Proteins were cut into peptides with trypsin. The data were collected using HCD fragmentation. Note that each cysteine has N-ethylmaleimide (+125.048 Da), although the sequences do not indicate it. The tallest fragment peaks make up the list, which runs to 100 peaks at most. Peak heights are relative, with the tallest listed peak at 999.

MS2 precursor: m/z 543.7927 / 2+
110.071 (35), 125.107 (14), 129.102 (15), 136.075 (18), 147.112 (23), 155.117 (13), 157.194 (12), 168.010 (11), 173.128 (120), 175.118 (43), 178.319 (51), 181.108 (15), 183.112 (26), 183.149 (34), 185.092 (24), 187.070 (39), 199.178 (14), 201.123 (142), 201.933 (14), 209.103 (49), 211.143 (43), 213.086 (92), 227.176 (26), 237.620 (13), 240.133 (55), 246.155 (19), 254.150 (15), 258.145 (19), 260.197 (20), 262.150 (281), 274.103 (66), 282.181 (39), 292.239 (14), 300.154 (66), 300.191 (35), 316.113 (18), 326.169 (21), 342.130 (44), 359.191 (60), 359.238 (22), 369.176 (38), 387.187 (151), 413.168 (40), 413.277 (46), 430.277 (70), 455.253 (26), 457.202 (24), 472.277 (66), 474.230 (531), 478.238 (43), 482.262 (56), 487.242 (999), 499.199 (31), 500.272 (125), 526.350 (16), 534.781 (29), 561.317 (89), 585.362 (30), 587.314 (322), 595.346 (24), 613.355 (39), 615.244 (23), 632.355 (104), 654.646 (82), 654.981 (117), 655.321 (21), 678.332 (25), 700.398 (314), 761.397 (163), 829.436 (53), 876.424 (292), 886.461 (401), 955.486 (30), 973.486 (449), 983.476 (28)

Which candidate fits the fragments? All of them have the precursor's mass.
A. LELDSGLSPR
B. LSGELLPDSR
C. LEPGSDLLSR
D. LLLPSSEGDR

B.

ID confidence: 99%
Interpreted peaks: a2 173.13, y1 175.12, b2-H2O 183.11, int. PD-CO 185.09, int. GE 187.07, int. LL-CO 199.18, b2 201.12, int. PD 213.09, int. LL 227.18, b3-H2O 240.13, b3 258.15, y2 262.15, int. SGE 274.10, int. GEL 300.15, a4 359.19, b4-H2O 369.18, b4 387.19, y4-NH3 457.20, a5 472.28, y4 474.23, b5-H2O 482.26, b5 500.27, a6 585.36, y5 587.31, b6-H2O 595.35, b6 613.36, y6 700.40, y7 829.44, y8 886.46, y9-H2O 955.49, y9 973.49
Probable co-eluting peptide: IPDEAMAIAR [z=2] - b2 211.14, y2 246.16, b3 326.17, y3 359.24, y4 430.28, y5 561.32, y6 632.36, y7 761.40, y8 876.42